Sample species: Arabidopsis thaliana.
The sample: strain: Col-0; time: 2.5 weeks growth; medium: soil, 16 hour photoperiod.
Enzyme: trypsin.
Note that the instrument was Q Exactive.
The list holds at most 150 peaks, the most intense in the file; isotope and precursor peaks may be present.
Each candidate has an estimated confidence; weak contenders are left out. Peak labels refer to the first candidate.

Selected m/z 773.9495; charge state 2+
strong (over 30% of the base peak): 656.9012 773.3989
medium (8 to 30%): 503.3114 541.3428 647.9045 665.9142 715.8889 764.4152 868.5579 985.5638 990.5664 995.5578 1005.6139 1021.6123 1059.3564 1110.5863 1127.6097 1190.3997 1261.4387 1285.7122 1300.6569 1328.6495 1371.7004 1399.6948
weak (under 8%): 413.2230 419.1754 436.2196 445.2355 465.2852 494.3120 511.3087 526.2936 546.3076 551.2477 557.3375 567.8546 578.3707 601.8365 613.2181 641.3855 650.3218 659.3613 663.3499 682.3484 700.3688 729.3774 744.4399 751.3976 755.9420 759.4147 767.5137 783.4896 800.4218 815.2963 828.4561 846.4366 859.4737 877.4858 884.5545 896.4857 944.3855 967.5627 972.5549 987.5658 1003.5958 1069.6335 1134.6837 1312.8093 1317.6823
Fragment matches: {"557.3375": "y5", "783.4896": "y7 +LL", "884.5545": "y8 +T", "1021.6123": "y9 +H", "511.3087": "y9^2", "1134.6837": "y10 +I", "567.8546": "y10^2", "665.9142": "y12^2 +PV", "526.2936": "b5", "663.3499": "b6 +H", "764.4152": "b7 +T", "877.4858": "b8 +L", "990.5664": "b9 +L", "1003.5958": "y9-H2O", "1312.8093": "y12-H2O", "656.9012": "y12-H2O^2", "859.4737": "b8-H2O", "972.5549": "b9-H2O", "1285.7122": "b12-H2O", "465.2852": "internal IHTL"}
Interpretation: SEPVIHTLLP[Oxidation]LSPK
ID confidence: low, 45%
Not ruled out: SEPVIHTLLPLSP[Oxidation]K - very low, 20%; other - very low, 35%
These differ only in where the modification sits.
Measured neutral mass: 1545.884 Da